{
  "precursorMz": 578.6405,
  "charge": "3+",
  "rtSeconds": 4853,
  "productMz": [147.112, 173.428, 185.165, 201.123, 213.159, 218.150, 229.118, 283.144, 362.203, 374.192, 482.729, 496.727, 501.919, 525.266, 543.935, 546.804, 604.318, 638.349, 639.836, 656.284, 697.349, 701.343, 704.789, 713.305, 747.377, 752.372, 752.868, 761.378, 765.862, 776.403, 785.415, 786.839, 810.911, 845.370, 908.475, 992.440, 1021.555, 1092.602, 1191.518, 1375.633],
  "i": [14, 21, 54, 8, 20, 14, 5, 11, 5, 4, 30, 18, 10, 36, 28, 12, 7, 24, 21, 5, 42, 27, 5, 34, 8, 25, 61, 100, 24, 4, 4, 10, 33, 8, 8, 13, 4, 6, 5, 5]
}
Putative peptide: IVQDADAIYREEIAK
P(correct): 99%
Next best: none
Chemical formula: C76H124N20O26 | Theoretical neutral mass: 1732.8996 Da | Share of listed intensity explained: 56% | Backbone bonds with an ion: 10 of 14 | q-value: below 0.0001 | Measured neutral mass: 1732.900 Da | Residues the ladder does not order: Y9-I13
Identified fragments: y1 147.112; a2 185.165; y2-NH3 201.123; b2 213.159; y2 218.150; y9^2+ 546.804; y10^2+ 604.318; y11^2+ 639.836; y12^2+ 697.349; y13-H2O^2+ 752.372; y13-NH3^2+ 752.868; y13^2+ 761.378; y14^2+ 810.911; y7 908.475; y8 1021.555; y9 1092.602

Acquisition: The sample: material: cell lysate; treatment: vehicle (DMSO); time: 4 h. Proteolysis was carried out with trypsin. The measurements were made on Orbitrap Fusion.